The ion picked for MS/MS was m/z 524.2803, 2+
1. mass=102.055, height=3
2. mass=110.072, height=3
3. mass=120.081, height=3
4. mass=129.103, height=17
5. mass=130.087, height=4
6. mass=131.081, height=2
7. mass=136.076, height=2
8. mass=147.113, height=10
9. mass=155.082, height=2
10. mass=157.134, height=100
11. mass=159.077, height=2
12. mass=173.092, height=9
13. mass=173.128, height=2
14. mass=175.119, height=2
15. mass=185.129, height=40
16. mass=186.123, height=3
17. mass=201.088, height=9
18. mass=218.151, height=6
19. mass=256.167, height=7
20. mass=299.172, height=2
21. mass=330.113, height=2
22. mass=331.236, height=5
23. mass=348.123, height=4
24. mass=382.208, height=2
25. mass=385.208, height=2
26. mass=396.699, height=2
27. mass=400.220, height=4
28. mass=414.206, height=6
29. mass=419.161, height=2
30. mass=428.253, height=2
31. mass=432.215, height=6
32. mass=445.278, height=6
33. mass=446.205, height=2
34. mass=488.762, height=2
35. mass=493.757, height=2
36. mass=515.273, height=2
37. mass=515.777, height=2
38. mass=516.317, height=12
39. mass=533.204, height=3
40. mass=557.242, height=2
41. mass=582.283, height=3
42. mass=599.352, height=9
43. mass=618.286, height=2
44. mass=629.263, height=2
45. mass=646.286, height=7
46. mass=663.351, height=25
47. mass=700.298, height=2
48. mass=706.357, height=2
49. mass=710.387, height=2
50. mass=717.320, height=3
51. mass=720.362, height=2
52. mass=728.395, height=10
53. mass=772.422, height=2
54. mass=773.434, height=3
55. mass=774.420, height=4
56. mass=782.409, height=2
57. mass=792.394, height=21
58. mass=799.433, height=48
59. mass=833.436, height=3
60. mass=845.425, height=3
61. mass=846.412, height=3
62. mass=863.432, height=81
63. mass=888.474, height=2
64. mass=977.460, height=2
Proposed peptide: AIAEM(ox)ANLAK, probability 0.50; or AIAEM(ox)ANIAK, probability 0.50
Assignments, taking the likeliest candidate:
102.055: immonium E
129.103: y1-18
130.087: y1-17
147.113: y1
157.134: a2
173.092: int. AE-28
185.129: b2
201.088: int. AE
218.151: y2
256.167: b3
299.172: int. ANL
330.113: int. AEM(ox)-18
331.236: y3
348.123: int. AEM(ox)
385.208: b4
396.699: y7(2+)
400.220: y8-64(2+)
419.161: int. AEM(ox)A
428.253: y4-17
432.215: y8(2+)
445.278: y4
446.205: int. M(ox)ANL
488.762: y9(2+)
515.273: precursor-18(2+)
515.777: precursor-18(2+)+i
516.317: y5
599.352: y6-64
663.351: y6
700.298: b7-17
717.320: b7
728.395: y7-64
792.394: y7
799.433: y8-64
845.425: y8-18
846.412: y8-17
863.432: y8

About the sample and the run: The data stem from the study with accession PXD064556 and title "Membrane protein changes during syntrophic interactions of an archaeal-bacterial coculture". The study's record names Nitratidesulfovibrio vulgaris str. Hildenborough and Methanococcus maripaludis S2. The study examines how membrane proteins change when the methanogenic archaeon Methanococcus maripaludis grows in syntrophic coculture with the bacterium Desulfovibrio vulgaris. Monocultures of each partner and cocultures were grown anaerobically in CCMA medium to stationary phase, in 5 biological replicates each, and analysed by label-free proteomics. The sample: treatment: monoculture; material: whole cells; medium: CCMA medium, anaerobic, 37 °C; time: stationary phase. Peptides were produced with trypsin as the protease. The instrument in this experiment was Orbitrap Exploris 480; ions were fragmented by HCD.